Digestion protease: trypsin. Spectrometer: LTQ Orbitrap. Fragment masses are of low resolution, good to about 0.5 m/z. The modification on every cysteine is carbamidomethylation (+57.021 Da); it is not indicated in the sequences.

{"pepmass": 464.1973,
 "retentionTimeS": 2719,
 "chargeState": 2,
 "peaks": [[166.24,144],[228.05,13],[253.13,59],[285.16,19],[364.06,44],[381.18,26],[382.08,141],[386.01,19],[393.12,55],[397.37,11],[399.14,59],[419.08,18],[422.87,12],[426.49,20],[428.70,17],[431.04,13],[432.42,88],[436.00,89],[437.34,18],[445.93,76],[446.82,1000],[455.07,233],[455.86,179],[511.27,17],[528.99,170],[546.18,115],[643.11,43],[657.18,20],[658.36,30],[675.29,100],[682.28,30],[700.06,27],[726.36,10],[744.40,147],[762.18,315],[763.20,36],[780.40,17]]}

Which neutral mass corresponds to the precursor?
It is 926.380 Da, since (m/z − 1.00728) × 2 gives that value.

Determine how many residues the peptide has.
9 amino acid residues.

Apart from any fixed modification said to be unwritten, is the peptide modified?
Yes, report oxidation on M6.

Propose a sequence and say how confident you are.
GGLGNM[+15.9949]ESF
Conf.: 99%

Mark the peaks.
y1 (166.24), y2 (253.13), y3-18 (364.06), b5-18 (381.18), y3 (382.08), b5 (399.14), parent-18(2+) (455.07), y4 (528.99), b6 (546.18), y5 (643.11), b7-17 (658.36), b7 (675.29), y6-18 (682.28), y6 (700.06), b8-18 (744.40), b8 (762.18), b8 M+1 (763.20)